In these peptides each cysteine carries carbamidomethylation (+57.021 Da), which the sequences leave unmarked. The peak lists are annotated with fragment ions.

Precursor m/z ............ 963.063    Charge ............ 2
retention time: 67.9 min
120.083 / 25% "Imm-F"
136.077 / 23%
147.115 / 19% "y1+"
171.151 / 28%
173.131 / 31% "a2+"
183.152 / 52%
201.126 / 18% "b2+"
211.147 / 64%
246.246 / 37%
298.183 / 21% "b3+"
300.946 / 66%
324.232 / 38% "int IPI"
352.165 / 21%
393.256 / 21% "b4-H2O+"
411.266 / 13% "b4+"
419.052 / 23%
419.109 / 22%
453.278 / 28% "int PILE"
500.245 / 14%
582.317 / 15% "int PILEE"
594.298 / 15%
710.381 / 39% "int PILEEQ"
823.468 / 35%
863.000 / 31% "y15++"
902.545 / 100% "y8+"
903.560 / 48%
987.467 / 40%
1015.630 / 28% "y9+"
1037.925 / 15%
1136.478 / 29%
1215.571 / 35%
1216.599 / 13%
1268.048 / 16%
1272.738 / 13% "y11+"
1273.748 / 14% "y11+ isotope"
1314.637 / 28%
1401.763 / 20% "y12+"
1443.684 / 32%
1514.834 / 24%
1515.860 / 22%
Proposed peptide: SIPILEEQIPIDFLAVK
Conf.: 90%
Runners-up: none found
Modifications: none; Calculated monoisotopic mass: 1924.0921 Da; Share of listed intensity explained: 40%; Protein match: DUF1836 domain-containing protein (RAK27_07625, A0AAW9K8C7); Position in protein: 141-157; Order taken from the database: S1-I2, E7-Q8, P10-V16

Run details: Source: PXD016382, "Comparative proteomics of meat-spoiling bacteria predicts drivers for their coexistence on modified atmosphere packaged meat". The sample: material: bacterial cells; medium: meat simulation medium; time: exponential growth phase. The sample was digested using trypsin. These are HCD spectra acquired on Q Exactive HF-X.